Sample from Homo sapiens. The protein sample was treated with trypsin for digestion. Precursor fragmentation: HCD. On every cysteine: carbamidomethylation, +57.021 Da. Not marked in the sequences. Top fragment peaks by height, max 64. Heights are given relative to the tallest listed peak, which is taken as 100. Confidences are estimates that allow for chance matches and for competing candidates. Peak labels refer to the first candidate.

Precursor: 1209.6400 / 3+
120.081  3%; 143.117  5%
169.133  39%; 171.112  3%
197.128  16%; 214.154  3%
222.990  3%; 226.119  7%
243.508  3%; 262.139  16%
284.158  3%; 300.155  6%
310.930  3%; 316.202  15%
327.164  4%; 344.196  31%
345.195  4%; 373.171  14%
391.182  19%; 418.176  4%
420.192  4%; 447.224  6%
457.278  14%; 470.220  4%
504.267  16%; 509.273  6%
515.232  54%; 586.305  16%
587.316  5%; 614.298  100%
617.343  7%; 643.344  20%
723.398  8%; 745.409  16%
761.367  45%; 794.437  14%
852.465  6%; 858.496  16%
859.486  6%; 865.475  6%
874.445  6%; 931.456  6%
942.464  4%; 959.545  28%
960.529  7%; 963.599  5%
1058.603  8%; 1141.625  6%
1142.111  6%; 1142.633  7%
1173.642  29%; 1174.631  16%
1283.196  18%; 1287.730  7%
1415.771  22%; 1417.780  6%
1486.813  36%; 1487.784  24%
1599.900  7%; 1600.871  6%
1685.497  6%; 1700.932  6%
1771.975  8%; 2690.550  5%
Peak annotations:
y13 1486.81
int FPV 344.20
y10 1173.64
y8 959.55
y12 1415.77
int PVFLGE 643.34
y3 391.18
y24^2+ 1283.20
y2 262.14
y6 745.41
y7 858.50
y4 504.27
y3-18 373.17
int PVFL 457.28
y16 1771.98
y9 1058.60
y14 1599.90
y5 617.34
int LGE 300.16
int FLGE 447.22
int PVSPQ 509.27
y15 1700.93
y21^2+ 1141.63
y10^2+ 587.32
b3 420.19
int PQT 327.16
Imm-F 120.08
int PVS 284.16
Potential peptides:
#1 [Acetyl]-VMFPVFLGEPVSPQTLAATLAELDVTLQLLEDK - fairly confident, 90%
Elemental formula: C167H268N36O51S
Theoretical neutral mass: 3625.9205 Da
Matched intensity: 44%
Cleavages seen: 17 of 32
Protein: Glutathione S-transferase theta-1 (GSTT1, P30711)
Precursor neutral mass: 3625.898 Da
Order not shown by the fragments: V1-F3, P4-E9, P10-S12, P13-A17, E22-L23, D32-K33